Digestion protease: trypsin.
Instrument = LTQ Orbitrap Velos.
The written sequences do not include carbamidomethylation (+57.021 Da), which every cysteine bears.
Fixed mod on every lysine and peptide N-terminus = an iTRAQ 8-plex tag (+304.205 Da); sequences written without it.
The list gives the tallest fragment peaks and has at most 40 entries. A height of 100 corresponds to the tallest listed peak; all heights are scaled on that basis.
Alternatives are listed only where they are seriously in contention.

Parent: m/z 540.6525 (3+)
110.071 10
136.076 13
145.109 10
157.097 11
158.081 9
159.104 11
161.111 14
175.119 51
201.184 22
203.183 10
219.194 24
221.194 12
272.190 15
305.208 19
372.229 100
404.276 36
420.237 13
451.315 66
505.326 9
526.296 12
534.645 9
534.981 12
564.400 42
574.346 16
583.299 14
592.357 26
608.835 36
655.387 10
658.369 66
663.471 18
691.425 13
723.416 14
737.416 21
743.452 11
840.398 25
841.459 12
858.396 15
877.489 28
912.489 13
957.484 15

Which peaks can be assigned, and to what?
y6(2+) at 372.229 | y1 at 175.119 | y11(2+) at 608.835 | b1 at 404.276 | b6 at 877.489 | b3 at 592.357 | b3-18 at 574.346 | y4(2+) at 272.190 | b11(2+) at 723.416 | y8-17 at 912.489 | b4 at 691.425 | precursor-17(3+) at 534.981 | y7-17 at 841.459 | y6 at 743.452 | y5-17 at 655.387 | precursor-18(3+) at 534.645 | b2 at 505.326

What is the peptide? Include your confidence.
VTSVADAEVIRR - very strong, 99%

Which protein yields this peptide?
Phenylalanine--tRNA ligase alpha subunit (PTTT1_LOCUS4558, A0A8J9S2H4), residues 31 to 42.